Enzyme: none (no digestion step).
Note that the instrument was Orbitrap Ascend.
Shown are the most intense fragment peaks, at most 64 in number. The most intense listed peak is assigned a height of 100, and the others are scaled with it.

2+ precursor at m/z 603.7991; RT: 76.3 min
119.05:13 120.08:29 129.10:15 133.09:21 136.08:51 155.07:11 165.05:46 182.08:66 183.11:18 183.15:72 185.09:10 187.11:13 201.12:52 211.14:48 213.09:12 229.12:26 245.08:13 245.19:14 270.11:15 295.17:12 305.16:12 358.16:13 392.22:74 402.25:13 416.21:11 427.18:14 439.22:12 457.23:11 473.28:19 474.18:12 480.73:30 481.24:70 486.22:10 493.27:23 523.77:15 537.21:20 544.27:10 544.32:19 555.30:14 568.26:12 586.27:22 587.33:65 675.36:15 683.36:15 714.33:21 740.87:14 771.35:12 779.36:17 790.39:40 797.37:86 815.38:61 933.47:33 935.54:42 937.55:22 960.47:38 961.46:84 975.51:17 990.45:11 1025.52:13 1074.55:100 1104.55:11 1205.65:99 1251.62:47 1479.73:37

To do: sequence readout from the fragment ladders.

Precursor: m/z 603.7991; charge: 2+; neutral mass: 1205.584 Da.

Start at 19.018 (water plus a proton) and follow the y series from the C-terminus:
y1 182.08: +163.06 = Y
y2 295.17: +113.09 = L/I
y3 392.22: +97.05 = P
y4 493.27: +101.05 = T
Difference between MH+ and the last y ion: 713.32 = an unresolved gap

With a proton (1.007) as the starting point, the b ladder from the N-terminus reads:
b2 229.12: +228.11 = possibly D + L/I, or E + V, or M + P
b4 457.23: +228.11 = possibly D + L/I, or E + V, or M + P
b5 586.27: +129.04 = E
b6 714.33: +128.06 = Q
b7 815.38: +101.05 = T
b9 1025.52: +210.14 = possibly L/I + P
Subtract the last b ion from the whole peptide (MH+, less water): 163.06 = Y

Sequence with mass gaps: [228.11][228.11]EQTPLY. Leu and Ile weigh the same, so both are written L.

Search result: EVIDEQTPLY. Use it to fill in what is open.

Gap 228.11 -> EV (228.111)
Gap 228.11 -> ID (228.111)
Peptide mass: 1205.582 Da (calculated).

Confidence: near certain
Peak annotations:
mz,ion
136.08,imm Y
182.08,y1
201.12,a2
229.12,b2
295.17,y2
358.16,int IDE
392.22,y3
439.22,b4-H2O
457.23,b4
474.18,int DEQT
486.22,int IDEQ
493.27,y4
568.26,b5-H2O
586.27,b5
714.33,b6
797.37,b7-H2O
815.38,b7
960.47,y8-H2O
961.46,y8-NH3
1025.52,b9